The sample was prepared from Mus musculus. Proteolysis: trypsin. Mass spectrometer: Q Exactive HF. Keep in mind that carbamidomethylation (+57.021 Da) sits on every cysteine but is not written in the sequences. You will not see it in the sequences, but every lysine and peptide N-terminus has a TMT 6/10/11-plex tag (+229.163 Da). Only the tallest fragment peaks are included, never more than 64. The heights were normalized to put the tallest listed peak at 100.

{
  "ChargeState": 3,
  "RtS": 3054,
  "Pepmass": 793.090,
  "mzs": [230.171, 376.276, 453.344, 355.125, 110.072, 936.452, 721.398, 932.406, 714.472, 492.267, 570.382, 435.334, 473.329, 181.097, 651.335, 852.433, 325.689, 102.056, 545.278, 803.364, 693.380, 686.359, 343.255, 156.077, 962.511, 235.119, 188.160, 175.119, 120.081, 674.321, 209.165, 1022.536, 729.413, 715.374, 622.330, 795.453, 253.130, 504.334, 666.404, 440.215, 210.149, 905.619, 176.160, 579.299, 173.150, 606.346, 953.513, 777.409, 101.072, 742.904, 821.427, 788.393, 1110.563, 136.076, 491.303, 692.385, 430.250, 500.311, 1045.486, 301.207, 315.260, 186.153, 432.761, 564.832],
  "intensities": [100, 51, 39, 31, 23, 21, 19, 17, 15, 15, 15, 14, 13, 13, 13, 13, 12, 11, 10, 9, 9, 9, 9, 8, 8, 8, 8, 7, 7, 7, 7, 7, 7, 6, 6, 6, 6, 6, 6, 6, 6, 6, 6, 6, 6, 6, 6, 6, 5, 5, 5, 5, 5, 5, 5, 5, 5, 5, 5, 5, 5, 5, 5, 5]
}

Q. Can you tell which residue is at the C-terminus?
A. It is lysine (K).

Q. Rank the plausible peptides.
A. FDSLEDSPEEREPLQK 0.90

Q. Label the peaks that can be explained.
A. cleaved tag 230.171 | y1 376.276 | b6 936.452 | y10 2+ 721.398 | y4 714.472 | b2 492.267 | Imm-E 102.056 | Imm-F 120.081 | y2 504.334 | b3 579.299 | Imm-Q 101.072 | b5 821.427 | y6-H2O 2+ 491.303 | b4 692.385 | y6 2+ 500.311 | y7 2+ 564.832

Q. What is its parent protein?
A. Succinate dehydrogenase assembly factor 4, mitochondrial (Sdhaf4, Q8BTE0), residues 54 to 69.